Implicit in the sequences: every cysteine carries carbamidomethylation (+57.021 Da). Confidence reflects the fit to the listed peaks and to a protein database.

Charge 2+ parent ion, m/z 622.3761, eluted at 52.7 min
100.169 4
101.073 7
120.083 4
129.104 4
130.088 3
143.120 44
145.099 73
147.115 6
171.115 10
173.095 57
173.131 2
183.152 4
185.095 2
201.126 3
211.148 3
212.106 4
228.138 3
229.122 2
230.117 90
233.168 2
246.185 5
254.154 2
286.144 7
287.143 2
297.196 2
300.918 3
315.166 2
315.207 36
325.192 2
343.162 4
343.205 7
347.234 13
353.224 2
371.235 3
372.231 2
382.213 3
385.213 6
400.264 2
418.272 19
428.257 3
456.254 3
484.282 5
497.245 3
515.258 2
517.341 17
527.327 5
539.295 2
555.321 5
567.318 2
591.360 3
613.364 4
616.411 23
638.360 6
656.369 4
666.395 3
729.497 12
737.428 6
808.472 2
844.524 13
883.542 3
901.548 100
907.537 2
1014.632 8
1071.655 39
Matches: {"TAGIGDIVVATVK": "almost certain, 99%"}
PTMs: none | Elemental formula: C55H98N14O18 | Matched intensity: 88% | Backbone bonds with an ion: 11 of 12 | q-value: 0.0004 | Organism: Brochothrix thermosphacta | Order taken from the database: T1-A2
Marked peaks: 129.10 -> y1-H2O, 130.09 -> y1-NH3, 143.12 -> internal-GI-CO, 145.10 -> a2, 147.12 -> y1, 171.12 -> internal-GI, 173.10 -> b2, 173.13 -> internal-TV-CO, 201.13 -> internal-TV, 212.11 -> b3-H2O, 228.14 -> internal-GIG, 229.12 -> internal-DI, 230.12 -> b3, 246.19 -> y2, 286.14 -> internal-IGD, 315.21 -> a4, 325.19 -> b4-H2O, 343.21 -> b4, 347.23 -> y3, 371.24 -> internal-VVAT, 382.21 -> b5-H2O, 385.21 -> internal-GDIV, 400.26 -> y4-H2O, 418.27 -> y4, 497.25 -> b6-H2O, 515.26 -> b6, 517.34 -> y5, 527.33 -> y11-H2O++, 613.36 -> prec-H2O++, 616.41 -> y6, 729.50 -> y7, 808.47 -> b9-H2O, 844.52 -> y8, 883.54 -> y9-H2O, 901.55 -> y9, 1014.63 -> y10, 1071.66 -> y11

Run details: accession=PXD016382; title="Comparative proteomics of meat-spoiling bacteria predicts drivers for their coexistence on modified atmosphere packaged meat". Sample conditions: material: bacterial cells; medium: meat simulation medium; time: exponential growth phase. Proteolysis: trypsin. Instrument used: Q Exactive HF-X. Fragmentation used: HCD.